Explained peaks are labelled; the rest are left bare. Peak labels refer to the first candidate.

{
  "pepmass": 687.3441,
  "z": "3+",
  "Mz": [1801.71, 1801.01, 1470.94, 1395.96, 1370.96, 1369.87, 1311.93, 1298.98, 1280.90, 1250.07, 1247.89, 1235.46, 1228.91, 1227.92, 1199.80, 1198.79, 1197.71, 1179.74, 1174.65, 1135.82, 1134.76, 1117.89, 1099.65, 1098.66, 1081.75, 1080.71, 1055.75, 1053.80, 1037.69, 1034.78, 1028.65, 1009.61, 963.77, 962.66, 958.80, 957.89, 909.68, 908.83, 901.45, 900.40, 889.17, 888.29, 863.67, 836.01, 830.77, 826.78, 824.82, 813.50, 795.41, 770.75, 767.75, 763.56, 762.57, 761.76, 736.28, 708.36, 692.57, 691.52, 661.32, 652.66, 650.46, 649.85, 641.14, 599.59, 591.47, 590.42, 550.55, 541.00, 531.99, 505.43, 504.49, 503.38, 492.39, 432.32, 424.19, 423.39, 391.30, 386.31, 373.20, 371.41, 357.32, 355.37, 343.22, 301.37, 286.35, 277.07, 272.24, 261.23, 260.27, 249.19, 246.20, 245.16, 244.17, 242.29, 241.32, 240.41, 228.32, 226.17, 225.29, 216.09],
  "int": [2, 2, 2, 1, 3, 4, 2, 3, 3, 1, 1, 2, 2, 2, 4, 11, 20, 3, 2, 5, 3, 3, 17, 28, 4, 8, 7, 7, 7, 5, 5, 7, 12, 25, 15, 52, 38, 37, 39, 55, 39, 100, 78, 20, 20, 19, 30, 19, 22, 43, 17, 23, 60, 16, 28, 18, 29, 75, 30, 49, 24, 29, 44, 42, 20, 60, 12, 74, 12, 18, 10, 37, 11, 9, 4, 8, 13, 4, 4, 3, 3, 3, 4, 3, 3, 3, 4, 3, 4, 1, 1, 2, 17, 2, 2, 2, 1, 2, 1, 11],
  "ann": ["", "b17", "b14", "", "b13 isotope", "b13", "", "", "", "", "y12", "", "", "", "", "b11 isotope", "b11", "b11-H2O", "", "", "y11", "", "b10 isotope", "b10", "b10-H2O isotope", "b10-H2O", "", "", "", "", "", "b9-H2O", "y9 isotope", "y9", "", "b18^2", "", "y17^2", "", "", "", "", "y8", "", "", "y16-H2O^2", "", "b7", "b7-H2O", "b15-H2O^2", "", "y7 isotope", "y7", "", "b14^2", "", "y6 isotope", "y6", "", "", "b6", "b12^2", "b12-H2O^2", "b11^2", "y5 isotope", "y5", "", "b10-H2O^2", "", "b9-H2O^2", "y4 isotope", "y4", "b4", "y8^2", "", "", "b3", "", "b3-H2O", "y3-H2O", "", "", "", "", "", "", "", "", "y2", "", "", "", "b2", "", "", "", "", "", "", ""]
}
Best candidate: (+57.02)-GEFTGTYITAVTATSNEIK
P(correct): 55%
Other contenders: GE(+57.02)FTGTYITAVTATSNEIK [20%]
Precursor neutral mass: 2059.010 Da

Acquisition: The sample material stems from Homo sapiens. Recorded for this sample: strain: MDA-MB-231; material: cells; extract: avidin pulldown of biotinylated proteins. The protein sample was treated with trypsin for digestion. Instrument used: LTQ Orbitrap Velos. Fragments were measured at unit resolution, so match them within 0.5 m/z.